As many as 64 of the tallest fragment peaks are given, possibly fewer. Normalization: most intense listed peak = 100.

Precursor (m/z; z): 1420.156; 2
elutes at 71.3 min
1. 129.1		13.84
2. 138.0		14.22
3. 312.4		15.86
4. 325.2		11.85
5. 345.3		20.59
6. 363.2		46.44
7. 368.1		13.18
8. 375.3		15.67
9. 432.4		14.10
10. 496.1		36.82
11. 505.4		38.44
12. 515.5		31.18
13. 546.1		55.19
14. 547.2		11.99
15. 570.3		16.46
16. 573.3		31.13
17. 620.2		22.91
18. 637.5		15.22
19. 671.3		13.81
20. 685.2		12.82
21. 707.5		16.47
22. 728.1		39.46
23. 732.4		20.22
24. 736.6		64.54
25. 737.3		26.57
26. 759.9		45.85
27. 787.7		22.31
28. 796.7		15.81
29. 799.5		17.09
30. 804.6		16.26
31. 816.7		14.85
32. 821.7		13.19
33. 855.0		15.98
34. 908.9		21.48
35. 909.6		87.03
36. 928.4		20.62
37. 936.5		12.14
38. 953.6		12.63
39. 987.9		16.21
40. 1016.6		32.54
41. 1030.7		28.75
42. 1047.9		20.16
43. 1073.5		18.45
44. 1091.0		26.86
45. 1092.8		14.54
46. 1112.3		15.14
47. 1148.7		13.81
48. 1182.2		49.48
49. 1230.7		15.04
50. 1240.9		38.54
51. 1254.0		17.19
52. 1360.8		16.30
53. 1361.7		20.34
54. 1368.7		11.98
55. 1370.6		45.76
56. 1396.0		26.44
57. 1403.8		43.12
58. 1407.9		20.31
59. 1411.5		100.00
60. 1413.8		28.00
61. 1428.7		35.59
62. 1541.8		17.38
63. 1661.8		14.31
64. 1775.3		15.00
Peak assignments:
736.6: y6+
936.5: y8+
1073.5: y9+
1361.7: y12+
1661.8: y15+
1182.2: y21++
637.5: b5+
129.1: y1-H2O+
620.2: b5-NH3+
345.3: b3-H2O+ or y3-H2O+
363.2: y3+ or b3+
1411.5: precursor-H2O++
Top hit: NFTNC(cam)DSLLIGDQC(cam)GAHTVPYIESK
Confidence: fairly high, 90%
Lower-ranked matches: none in contention
Formula: C121H187N33O42S2
Matched intensity: 24%
Cleavages seen: 7 of 24
Stretches of unproven order: N1-N4, D6-I10, G11-Q13, C14-A16, T18-V19, P20-K25

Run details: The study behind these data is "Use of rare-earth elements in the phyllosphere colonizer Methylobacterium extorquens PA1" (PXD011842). The sample derives from Methylorubrum extorquens PA1. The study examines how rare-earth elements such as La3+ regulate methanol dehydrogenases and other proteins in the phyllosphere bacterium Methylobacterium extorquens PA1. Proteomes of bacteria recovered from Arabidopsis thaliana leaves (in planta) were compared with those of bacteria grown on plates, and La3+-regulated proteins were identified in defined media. Sample conditions: strain: PA1; material: bacterial cells. The digesting enzyme was trypsin. Acquired on Orbitrap Fusion with HCD. Fragment tolerance: 0.5 m/z.